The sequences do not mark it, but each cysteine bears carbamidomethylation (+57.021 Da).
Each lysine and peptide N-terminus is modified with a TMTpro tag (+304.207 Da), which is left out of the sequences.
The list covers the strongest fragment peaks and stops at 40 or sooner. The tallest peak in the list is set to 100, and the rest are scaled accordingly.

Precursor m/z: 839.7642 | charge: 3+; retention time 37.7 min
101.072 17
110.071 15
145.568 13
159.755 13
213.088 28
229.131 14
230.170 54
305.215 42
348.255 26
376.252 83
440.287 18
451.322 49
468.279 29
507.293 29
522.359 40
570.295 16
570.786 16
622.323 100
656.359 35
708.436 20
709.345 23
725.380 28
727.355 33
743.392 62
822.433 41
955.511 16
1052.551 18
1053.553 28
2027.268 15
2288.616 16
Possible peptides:
1) TSYSPGGQGAGAQPDMWAK - highly likely, 90%
PTMs: only the fixed ones
Molecular formula: C98[13C]14H171N25[15N]4O34S
Theoretical neutral mass: 2516.2615 Da
Precursor mass error: +3.7 ppm
Intensity explained: 36%
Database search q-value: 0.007
Protein match: Prickle-like protein 2 (Prickle2, Q80Y24)
Position in protein: 426-444
Precursor neutral mass: 2516.271 Da
Order not fixed by the main ion series: T1-Y3, P5-M16
Fragment annotation:
101.072 17 imm Q
110.071 15 ?
145.568 13 ?
159.755 13 ?
213.088 28 ?
229.131 14 ?
230.170 54 ?
305.215 42 whole tag
348.255 26 ?
376.252 83 ?
440.287 18 ?
451.322 49 y1
468.279 29 ?
507.293 29 ?
522.359 40 y2
570.295 16 ?
570.786 16 ?
622.323 100 ?
656.359 35 b3
708.436 20 y3
709.345 23 ?
725.380 28 b4-H2O
727.355 33 ?
743.392 62 b4
822.433 41 b5-H2O
955.511 16 ?
1052.551 18 ?
1053.553 28 ?
2027.268 15 ?
2288.616 16 ?

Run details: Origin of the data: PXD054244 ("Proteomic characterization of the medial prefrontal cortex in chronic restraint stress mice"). Sample: Mus musculus. Recorded for this sample: material: medial prefrontal cortex. The peptides come from proteins digested with trypsin. These spectra were measured on Orbitrap Fusion Lumos.